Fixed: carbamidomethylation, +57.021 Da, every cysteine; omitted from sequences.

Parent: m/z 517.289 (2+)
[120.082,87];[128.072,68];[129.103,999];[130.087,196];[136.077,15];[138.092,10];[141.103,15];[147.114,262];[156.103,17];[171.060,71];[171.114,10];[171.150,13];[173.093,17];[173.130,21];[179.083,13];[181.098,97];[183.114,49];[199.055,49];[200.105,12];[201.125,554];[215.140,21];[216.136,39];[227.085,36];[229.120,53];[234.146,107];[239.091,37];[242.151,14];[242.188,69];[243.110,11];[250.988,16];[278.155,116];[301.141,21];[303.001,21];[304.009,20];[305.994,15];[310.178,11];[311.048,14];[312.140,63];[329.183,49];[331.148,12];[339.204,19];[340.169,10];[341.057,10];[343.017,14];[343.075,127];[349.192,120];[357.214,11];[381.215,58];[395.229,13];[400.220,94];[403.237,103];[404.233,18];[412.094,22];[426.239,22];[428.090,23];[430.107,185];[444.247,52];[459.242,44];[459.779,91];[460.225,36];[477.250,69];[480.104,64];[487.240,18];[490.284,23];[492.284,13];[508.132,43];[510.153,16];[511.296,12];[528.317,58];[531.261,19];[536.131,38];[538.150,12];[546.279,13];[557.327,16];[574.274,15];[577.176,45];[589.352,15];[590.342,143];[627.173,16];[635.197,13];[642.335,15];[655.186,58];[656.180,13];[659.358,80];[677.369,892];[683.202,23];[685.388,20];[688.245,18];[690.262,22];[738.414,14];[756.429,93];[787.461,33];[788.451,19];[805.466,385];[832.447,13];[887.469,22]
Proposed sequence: [+42.0106]-VSKSLQAMK, high
Modifications: acetylation on the N-terminus | Calculated mass: 1032.5638 Da | Bonds covered: 7 of 8 | Protein: Calcium-binding protein 39-like (CAB39L, Q9H9S4) | Protein's organism: Homo sapiens | Measured neutral mass: 1032.563 Da | Order taken from the database: V1-S2
Labelled peaks: y1-H2O (129.103), y1-NH3 (130.087), y1 (147.114), internal QA (200.105), a2 (201.125), internal SK (216.136), b2 (229.120), internal LQ (242.151), y2 (278.155), internal SLQ (329.183), internal QAM (331.148), b3-H2O (339.204), y3 (349.192), b3 (357.214), internal SLQA (400.220), y7++ (403.237), b4-H2O (426.239), b4 (444.247), y4-H2O (459.242), y4-NH3 (460.225), y4 (477.250), b5 (557.327), y5 (590.342), y6-H2O (659.358), y6 (677.369), b6 (685.388), b7-H2O (738.414), b7 (756.429), y7-H2O (787.461), y7 (805.466), b8 (887.469)

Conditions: Sample from Homo sapiens. Fragmentation was carried out by HCD.